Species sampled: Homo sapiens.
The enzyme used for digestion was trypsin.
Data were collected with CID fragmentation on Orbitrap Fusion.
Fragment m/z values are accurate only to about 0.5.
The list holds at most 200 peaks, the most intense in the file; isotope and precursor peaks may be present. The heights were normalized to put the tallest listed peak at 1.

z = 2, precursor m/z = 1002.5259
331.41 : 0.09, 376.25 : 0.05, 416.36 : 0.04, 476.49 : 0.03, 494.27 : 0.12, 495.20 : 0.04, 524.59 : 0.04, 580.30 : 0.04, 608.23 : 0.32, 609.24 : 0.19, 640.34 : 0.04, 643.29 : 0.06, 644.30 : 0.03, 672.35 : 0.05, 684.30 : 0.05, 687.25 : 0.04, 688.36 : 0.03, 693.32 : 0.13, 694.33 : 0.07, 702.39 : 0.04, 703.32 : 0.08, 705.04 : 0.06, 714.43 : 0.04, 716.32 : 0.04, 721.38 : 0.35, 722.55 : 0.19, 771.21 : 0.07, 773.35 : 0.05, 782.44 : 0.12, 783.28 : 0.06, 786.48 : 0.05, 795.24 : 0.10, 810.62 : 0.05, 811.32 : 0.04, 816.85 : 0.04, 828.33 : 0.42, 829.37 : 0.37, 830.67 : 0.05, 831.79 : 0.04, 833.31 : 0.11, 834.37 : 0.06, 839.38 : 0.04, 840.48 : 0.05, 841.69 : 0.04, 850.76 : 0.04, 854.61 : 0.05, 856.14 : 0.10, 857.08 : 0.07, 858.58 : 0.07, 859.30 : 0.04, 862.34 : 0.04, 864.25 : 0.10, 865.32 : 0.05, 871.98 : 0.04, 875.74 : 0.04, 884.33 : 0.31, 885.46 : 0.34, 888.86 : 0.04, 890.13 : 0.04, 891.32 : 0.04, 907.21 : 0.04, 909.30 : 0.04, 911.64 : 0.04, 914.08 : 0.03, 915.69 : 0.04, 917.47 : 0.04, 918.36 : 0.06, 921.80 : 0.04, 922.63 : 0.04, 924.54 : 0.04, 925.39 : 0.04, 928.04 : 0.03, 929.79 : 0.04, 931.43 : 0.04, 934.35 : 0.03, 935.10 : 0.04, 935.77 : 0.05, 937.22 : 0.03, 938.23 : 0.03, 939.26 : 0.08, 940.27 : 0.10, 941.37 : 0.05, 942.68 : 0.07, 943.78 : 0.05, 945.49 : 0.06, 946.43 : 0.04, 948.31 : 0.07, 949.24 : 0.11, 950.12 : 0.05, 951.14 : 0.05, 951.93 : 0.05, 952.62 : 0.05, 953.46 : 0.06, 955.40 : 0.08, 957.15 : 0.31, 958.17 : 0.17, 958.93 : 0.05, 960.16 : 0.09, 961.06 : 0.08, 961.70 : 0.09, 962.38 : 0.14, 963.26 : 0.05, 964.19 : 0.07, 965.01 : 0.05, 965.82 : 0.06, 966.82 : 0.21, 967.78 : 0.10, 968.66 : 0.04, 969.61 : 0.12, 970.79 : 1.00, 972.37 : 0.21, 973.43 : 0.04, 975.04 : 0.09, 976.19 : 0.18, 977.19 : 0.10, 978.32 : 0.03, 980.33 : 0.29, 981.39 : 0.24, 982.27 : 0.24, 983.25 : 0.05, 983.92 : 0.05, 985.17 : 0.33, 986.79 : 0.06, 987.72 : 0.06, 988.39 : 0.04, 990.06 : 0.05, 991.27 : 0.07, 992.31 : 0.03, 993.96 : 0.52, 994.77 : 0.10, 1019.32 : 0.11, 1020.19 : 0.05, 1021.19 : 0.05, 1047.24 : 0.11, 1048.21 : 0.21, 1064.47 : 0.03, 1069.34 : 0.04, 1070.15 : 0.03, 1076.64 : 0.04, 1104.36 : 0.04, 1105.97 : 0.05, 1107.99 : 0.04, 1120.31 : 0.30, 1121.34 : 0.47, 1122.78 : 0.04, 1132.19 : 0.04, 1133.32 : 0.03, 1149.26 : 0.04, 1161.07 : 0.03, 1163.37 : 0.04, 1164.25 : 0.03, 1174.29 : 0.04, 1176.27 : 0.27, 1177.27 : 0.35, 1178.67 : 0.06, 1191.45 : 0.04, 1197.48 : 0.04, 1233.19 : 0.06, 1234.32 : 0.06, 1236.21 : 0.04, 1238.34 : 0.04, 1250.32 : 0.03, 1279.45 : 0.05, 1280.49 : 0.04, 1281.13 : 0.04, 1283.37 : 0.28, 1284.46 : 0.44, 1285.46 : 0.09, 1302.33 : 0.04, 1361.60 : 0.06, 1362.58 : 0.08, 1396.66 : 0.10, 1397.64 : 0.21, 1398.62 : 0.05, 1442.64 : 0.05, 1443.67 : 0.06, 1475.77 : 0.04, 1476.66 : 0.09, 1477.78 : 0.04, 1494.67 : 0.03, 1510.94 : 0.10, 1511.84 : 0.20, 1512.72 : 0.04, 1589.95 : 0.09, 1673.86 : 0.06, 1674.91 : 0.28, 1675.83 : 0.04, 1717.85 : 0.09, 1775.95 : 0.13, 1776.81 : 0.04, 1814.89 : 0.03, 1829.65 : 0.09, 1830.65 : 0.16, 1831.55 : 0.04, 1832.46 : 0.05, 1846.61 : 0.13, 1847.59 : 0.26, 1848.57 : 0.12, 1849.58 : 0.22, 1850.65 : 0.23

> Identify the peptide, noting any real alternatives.
[TMT6plex]-TYNLYYEGQNLQLR (confidence 0.99)

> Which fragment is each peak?
828.33 is y7; 721.38 is b4; 608.23 is b3; 884.33 is b5; 957.15 is y8; 1120.31 is y9; 1283.37 is y10; 1176.27 is b7; 722.55 is b4 M+1; 958.17 is y8 M+1; 693.32 is a4; 494.27 is b2; 1047.24 is b6; 1019.32 is a6; 940.27 is y8-NH3; 1396.66 is y11; 1829.65 is b13; 771.21 is y6; 1361.60 is b9; 643.29 is y5; 941.37 is y8-NH3 M+1; 495.20 is b2 M+1

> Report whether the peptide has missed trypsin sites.
No site was missed.

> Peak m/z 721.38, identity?
The ion b4 gives the peak at m/z 721.38; it corresponds to the first 4 residues (TYNL), charge 1+.

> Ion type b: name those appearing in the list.
b2, b3, b4, b5, b6, b7, b9 and b13.